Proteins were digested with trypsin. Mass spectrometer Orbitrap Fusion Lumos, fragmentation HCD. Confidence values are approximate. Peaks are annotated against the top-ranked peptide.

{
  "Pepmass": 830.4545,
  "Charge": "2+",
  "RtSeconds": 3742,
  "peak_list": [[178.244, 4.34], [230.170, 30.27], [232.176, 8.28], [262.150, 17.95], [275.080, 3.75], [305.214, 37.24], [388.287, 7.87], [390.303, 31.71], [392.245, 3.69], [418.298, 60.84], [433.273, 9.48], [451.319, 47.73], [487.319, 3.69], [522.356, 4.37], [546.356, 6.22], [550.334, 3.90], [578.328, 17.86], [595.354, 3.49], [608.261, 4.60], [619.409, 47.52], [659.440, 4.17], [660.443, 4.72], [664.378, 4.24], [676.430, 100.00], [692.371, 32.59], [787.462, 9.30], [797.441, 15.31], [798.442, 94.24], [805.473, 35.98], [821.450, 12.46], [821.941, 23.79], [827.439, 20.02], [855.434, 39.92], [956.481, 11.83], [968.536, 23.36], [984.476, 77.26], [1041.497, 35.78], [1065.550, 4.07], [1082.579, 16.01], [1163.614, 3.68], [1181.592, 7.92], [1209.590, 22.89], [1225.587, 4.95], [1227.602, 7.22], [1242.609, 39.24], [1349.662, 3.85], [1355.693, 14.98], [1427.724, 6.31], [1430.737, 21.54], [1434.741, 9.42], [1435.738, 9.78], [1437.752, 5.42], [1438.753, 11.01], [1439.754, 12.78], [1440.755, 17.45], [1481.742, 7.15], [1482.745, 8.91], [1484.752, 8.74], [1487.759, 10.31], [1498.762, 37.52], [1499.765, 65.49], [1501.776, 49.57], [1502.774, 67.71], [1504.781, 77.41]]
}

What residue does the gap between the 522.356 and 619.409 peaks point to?
Gap 97.053: proline (P), residue mass 97.053.

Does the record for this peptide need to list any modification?
Yes, the following: a TMTpro tag on the N-terminus, carbamidomethylation on C2 and a TMTpro tag on K9.

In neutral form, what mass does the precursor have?
1658.894 Da; that is (m/z − 1.00728) times 2.

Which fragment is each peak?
{"y(1)": 451.319, "y(2)": 522.356, "y(3)": 619.409, "y(4)": 676.430, "y(5)": 805.473, "y(6)": 968.536, "y(7)": 1082.579, "y(8)": 1242.609, "b(1)": 418.298, "b(2)": 578.328, "b(3)": 692.371, "b(4)": 855.434, "b(5)": 984.476, "b(6)": 1041.497, "b(8)": 1209.590, "y(5)-H2O": 787.462, "y(7)-NH3": 1065.550, "y(8)-NH3": 1225.587, "a(1)": 390.303, "a(2)": 550.334, "a(3)": 664.378, "a(4)": 827.439, "a(5)": 956.481, "a(8)": 1181.592, "p-H2O^2+": 821.450, "p-NH3^2+": 821.941, "internal C(cam)N": 275.080, "tag ion": 305.214}

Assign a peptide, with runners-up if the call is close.
(tmtpro)-IC(cam)NYEGPAK(tmtpro)
Est. probability: 99%

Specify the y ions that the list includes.
y1, y2, y3, y4, y5, y6, y7 and y8.